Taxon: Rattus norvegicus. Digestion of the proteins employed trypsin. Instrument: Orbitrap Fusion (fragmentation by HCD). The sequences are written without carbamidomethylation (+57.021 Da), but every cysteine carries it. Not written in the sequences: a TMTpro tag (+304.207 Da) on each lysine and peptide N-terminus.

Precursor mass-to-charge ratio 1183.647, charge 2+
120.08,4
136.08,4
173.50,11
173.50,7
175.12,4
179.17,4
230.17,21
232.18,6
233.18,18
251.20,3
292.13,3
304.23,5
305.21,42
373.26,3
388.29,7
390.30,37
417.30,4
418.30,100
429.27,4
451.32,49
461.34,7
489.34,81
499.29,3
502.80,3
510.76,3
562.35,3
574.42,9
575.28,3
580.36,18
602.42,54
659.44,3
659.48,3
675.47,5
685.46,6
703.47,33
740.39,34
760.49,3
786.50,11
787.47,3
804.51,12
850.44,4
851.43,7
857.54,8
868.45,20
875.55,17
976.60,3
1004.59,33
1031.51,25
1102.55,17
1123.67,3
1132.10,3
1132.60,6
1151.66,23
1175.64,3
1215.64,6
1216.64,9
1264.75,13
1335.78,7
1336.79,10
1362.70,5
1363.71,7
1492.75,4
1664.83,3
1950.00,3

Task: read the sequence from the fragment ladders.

The neutral mass is 2365.279 Da for the 2+ precursor at m/z 1183.647.

y series, C-terminal residue first, counted from water plus a proton (19.018):
y1 451.32: +432.30 = K(+304.21)
y2 580.36: +129.04 = E
y3 740.39: +160.03 = C(+57.02)
y4 868.45: +128.06 = Q
y5 1031.51: +163.06 = Y
y6 1102.55: +71.04 = A
y7 1215.64: +113.09 = L/I
y8 1362.70: +147.06 = F
Whole peptide (MH+) minus the last y ion: 1003.59 = a stretch that the mass alone does not identify

Starting from a proton (1.007), the b series reads from the N-terminus:
b1 418.30: +417.29 = L/I with the terminal +304.21
b2 489.34: +71.04 = A
b3 602.42: +113.08 = L/I
b4 703.47: +101.05 = T
b5 804.51: +101.04 = T
b6 875.55: +71.04 = A
b7 1004.59: +129.04 = E
b8 1151.66: +147.07 = F
b9 1264.75: +113.09 = L/I
b10 1335.78: +71.03 = A

The match is the peptide LALTTAEFLAYQCEK. Its calculated mass is 2365.285 Da. The ladders do not distinguish L from I.

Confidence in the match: firm
Peak labels:
418.30	b1
489.34	b2
602.42	b3
451.32	y1
305.21	cleaved tag
390.30	a1
740.39	y3
703.47	b4
1004.59	b7
1031.51	y5
1151.66	b8
868.45	y4
580.36	y2
875.55	b6
1102.55	y6
1264.75	b9
804.51	b5
786.50	b5-H2O
1336.79	b10 isotope
574.42	a3
857.54	b6-H2O
851.43	y4-NH3
461.34	a2
1363.71	y8 isotope
1335.78	b10
1215.64	y7
685.46	b4-H2O
675.47	a4
1362.70	y8
120.08	Imm-F
136.08	Imm-Y
850.44	y4-H2O
976.60	a7
562.35	y2-H2O
1123.67	a8
292.13	internal-YQ